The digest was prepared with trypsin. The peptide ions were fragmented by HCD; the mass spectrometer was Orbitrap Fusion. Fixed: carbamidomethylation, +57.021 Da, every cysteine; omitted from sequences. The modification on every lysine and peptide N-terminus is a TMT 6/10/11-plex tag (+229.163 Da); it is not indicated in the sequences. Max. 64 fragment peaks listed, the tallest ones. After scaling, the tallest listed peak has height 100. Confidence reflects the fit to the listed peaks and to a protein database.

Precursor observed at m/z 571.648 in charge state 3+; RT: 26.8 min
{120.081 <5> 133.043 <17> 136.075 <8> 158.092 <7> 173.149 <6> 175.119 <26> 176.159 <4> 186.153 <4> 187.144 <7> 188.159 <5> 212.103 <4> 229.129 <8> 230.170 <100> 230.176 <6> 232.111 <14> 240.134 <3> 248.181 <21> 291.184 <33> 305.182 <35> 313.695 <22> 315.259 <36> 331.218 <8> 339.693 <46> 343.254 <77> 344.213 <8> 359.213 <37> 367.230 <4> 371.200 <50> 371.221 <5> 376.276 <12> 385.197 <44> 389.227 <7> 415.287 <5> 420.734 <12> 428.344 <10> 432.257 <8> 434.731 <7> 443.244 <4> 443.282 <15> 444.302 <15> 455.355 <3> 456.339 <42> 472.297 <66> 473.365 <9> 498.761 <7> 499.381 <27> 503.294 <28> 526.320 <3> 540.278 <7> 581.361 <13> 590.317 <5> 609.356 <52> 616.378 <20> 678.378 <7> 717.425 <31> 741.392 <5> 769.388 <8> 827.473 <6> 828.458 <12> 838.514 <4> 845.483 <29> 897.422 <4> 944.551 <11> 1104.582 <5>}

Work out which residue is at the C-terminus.
Arginine, R.

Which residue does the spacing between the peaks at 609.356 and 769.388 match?
Measured gap 160.032 versus residue mass 160.031: a match to cysteine (C) with carbamidomethylation.

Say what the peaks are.
175.119 -> y1 +R, 432.257 -> y4 +SVA, 503.294 -> y5 +A, 616.378 -> y6 +I, 717.425 -> y7 +T, 845.483 -> y8 +Q, 944.551 -> y9 +V, 1104.582 -> y10 +C, 359.213 -> b1 +E, 472.297 -> b2 +I, 609.356 -> b3 +H, 305.182 -> b3++, 769.388 -> b4 +C, 385.197 -> b4++, 434.731 -> b5++ +V, 498.761 -> b6++ +Q, 158.092 -> y1-NH3, 229.129 -> y2-NH3, 827.473 -> y8-H2O, 828.458 -> y8-NH3, 540.278 -> b7-H2O++, 331.218 -> a1, 444.302 -> a2, 581.361 -> a3, 741.392 -> a4, 133.043 -> immonium C(cam), 230.170 -> intact tag

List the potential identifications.
EIHCVQTIASVAR, 99%

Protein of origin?
GATOR2 complex protein WDR24 (Wdr24, A0A8I6AND7), residues 244 to 256.

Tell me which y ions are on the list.
y1, y4, y5, y6, y7, y8, y9 and y10.